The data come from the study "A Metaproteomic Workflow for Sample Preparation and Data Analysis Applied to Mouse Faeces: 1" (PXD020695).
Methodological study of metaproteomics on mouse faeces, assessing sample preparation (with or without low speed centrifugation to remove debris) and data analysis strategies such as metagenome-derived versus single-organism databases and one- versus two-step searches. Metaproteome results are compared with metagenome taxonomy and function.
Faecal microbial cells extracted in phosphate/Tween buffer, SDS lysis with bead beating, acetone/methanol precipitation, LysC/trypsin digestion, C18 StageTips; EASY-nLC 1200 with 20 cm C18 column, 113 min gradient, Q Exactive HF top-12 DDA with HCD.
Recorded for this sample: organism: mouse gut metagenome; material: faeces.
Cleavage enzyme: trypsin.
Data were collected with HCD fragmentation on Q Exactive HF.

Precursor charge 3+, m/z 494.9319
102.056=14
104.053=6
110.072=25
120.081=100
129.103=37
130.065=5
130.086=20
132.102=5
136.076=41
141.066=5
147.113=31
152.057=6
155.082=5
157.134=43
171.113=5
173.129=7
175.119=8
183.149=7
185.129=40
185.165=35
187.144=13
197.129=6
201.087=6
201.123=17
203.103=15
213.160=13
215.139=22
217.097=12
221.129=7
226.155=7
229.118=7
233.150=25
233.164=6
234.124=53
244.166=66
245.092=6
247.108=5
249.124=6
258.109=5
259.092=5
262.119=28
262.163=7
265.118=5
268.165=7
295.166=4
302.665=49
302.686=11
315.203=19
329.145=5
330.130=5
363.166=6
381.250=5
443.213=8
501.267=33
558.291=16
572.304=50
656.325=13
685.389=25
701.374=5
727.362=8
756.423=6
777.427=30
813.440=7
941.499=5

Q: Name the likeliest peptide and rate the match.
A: LAEEVNAALAGEAPK (0.99)

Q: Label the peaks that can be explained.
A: 147.113 y1; 244.166 y2; 315.203 y3; 501.267 y5; 572.304 y6; 685.389 y7; 756.423 y8; 941.499 y10; 185.129 b2; 443.213 b4; 656.325 b6; 727.362 b7; 129.103 y1-H2O; 130.086 y1-NH3; 226.155 y2-H2O; 157.134 a2; 258.109 int(AGE); 329.145 int(AGEA); 330.130 int(AEE); 102.056 imm E

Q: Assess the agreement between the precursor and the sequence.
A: Referenced to the computed m/z of 494.9315, the error is +0.9 ppm.

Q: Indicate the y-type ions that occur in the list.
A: y1, y2, y3, y5, y6, y7, y8 and y10.

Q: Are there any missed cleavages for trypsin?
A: Missed sites: 0.